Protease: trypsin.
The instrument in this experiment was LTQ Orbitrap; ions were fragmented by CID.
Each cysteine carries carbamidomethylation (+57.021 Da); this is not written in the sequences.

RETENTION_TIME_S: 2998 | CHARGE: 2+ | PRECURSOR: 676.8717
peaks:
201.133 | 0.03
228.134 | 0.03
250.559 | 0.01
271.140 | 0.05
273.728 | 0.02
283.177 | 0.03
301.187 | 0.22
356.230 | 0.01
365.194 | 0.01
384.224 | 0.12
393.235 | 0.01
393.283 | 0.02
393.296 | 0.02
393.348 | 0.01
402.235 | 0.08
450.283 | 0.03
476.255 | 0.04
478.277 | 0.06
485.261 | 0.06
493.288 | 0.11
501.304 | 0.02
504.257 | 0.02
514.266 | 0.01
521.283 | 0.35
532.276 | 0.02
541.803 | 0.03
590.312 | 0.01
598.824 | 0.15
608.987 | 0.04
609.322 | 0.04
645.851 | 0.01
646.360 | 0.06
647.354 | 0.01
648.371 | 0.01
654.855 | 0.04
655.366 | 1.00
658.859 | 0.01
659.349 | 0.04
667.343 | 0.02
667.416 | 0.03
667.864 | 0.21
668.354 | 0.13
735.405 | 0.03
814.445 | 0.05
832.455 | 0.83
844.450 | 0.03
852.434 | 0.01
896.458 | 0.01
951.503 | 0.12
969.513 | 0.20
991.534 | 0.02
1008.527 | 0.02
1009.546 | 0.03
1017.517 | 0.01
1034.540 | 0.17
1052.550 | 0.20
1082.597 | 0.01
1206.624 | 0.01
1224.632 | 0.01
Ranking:
1) [Carbamyl]-INLHPSFVTPGK, 0.75
2) another sequence or form, 0.25
Interpreted peaks:
301.187 y3
402.235 y4
501.304 y5
648.371 y6
735.405 y7
832.455 y8
969.513 y9
485.261 y9^2
1082.597 y10
541.803 y10^2
598.824 y11^2
271.140 b2
384.224 b3
521.283 b4
852.434 b7
951.503 b8
476.255 b8^2
1052.550 b9
1206.624 b11
283.177 y3-H2O
814.445 y8-H2O
590.312 y11-NH3^2
504.257 b4-NH3
1034.540 b9-H2O
356.230 a3
493.288 a4
667.864 precursor-H2O^2
668.354 precursor-NH3^2
228.134 internal NL
365.194 internal NLH
532.276 internal PSFVT